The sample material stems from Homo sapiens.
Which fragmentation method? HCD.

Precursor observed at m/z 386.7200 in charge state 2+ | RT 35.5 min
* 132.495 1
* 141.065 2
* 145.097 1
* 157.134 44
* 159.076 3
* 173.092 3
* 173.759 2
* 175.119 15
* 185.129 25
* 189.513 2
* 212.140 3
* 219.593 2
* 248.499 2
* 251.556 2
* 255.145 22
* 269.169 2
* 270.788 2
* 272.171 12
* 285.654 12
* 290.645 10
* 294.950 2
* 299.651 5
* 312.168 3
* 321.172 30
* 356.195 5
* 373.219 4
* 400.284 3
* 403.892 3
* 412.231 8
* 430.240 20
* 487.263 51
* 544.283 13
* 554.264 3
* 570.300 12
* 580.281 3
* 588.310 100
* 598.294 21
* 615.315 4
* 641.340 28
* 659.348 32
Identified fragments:
175.119	y1
272.171	y2
373.219	y3
430.240	y4
487.263	y5
588.310	y6
659.348	y7
185.129	b2
255.145	y2-NH3
356.195	y3-NH3
412.231	y4-H2O
570.300	y6-H2O
285.654	y6-H2O 2+
641.340	y7-H2O
321.172	y7-H2O 2+
157.134	a2
141.065	int TG-H2O
145.097	int AT-CO
159.076	int TG
173.092	int AT
Putative peptide: IATGGTPR - secure, 99%
Error: +2.0 ppm
Backbone bonds with an ion: 7 of 7
Taxon: Homo sapiens
Order not fixed by the main ion series: none